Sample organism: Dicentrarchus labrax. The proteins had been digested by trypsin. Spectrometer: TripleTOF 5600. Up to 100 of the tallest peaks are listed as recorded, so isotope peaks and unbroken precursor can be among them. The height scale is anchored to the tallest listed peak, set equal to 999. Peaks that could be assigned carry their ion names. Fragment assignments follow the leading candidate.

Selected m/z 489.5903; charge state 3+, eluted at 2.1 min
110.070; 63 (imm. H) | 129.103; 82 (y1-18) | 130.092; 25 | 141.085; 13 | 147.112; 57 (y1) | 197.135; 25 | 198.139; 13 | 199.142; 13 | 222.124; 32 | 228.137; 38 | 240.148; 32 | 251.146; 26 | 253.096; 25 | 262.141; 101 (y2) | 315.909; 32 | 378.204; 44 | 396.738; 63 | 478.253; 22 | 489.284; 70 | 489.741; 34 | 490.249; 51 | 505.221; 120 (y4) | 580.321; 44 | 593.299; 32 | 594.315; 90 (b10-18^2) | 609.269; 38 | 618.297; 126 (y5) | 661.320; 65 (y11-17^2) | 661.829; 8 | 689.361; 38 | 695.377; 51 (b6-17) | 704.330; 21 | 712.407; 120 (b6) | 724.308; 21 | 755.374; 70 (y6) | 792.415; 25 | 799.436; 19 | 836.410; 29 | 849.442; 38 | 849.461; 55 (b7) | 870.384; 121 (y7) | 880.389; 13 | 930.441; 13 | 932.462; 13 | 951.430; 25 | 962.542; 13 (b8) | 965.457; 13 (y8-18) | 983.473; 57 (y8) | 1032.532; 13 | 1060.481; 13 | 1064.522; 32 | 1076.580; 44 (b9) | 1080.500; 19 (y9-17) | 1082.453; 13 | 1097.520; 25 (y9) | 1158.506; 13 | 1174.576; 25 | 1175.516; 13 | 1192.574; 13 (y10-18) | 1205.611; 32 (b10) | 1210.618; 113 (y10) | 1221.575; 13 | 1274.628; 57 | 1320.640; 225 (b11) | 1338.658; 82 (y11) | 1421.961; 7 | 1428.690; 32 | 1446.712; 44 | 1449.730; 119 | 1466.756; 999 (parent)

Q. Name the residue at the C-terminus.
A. K (lysine).

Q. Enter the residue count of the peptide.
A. Length: 12 residues.

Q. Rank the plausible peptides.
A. KQLNIDHLNEDK
Estimated probability: 0.99
Competing matches: n/a

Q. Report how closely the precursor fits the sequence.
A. The m/z should be 489.5914 in theory, so the error is -2.3 ppm.

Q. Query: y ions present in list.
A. y1, y2, y4, y5, y6, y7, y8, y9, y10 and y11.

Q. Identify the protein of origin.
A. Troponin T type 3a (skeletal, fast) (tnnt3a, A0A8C4NRE8), residues 216 to 227.